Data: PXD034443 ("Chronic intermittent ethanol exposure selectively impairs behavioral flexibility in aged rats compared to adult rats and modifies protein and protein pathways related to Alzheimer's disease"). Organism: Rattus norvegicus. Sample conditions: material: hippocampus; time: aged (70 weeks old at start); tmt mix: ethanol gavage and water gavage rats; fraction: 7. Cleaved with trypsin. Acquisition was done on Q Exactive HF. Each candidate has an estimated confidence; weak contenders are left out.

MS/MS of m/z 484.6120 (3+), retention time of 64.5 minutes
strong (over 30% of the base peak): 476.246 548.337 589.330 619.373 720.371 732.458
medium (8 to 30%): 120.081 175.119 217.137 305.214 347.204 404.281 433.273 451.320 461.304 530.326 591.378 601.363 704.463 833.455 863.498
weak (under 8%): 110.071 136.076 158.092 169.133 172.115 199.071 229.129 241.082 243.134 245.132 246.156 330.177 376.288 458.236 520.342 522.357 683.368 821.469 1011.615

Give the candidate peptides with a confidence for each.
(tmtpro)-VGSALMIETAR
Match confidence: 0.99
Next best: nothing close

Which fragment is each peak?
175.119: y1 | 246.156: y2 | 347.204: y3 | 476.246: y4 | 589.330: y5 | 720.371: y6 | 833.455: y7 | 404.281: b1 | 461.304: b2 | 548.337: b3 | 619.373: b4 | 732.458: b5 | 863.498: b6 | 158.092: y1-NH3 | 229.129: y2-NH3 | 330.177: y3-NH3 | 458.236: y4-H2O | 530.326: b3-H2O | 601.363: b4-H2O | 376.288: a1 | 520.342: a3 | 591.378: a4 | 704.463: a5 | 217.137: internal LM-CO | 243.134: internal IE | 245.132: internal LM | 305.214: intact tag

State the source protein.
Calcium-independent phospholipase A2-gamma (Pnpla8, D3ZRC4), residues 539 to 549.

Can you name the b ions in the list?
b1, b2, b3, b4, b5 and b6.